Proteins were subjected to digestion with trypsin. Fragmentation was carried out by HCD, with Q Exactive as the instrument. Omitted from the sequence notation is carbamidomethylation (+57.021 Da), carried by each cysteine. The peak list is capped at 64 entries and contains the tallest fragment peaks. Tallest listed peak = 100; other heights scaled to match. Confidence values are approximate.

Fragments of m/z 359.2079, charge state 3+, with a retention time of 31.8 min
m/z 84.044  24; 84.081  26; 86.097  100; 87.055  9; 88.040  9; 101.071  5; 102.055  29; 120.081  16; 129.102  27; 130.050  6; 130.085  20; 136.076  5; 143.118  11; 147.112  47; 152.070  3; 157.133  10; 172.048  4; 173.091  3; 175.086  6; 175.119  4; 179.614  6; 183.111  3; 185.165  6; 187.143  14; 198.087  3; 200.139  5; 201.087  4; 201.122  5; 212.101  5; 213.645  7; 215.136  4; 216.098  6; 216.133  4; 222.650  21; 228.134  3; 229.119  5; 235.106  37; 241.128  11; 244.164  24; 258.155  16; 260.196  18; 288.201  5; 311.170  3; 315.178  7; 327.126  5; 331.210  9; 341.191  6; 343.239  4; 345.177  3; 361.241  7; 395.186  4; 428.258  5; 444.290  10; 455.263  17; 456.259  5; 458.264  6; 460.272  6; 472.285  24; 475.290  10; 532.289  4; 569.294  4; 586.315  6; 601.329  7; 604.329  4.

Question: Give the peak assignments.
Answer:
147.112 y1
260.196 y2
361.241 y3
475.290 y4
604.329 y5
258.155 b2
472.285 b4
601.329 b5
129.102 y1-H2O
130.085 y1-NH3
458.264 y4-NH3
586.315 y5-H2O
241.128 b2-NH3
341.191 b3-H2O
455.263 b4-NH3
228.134 b4-NH3^2
331.210 a3
444.290 a4
187.143 int TL-CO
198.087 int NT-H2O
215.136 int TL
216.098 int NT
84.044 E-H2O immonium
84.081 K-NH3 immonium
86.097 L/I immonium
87.055 N immonium
102.055 E immonium

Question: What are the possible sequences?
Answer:
* TRTLENTLK, probability 99%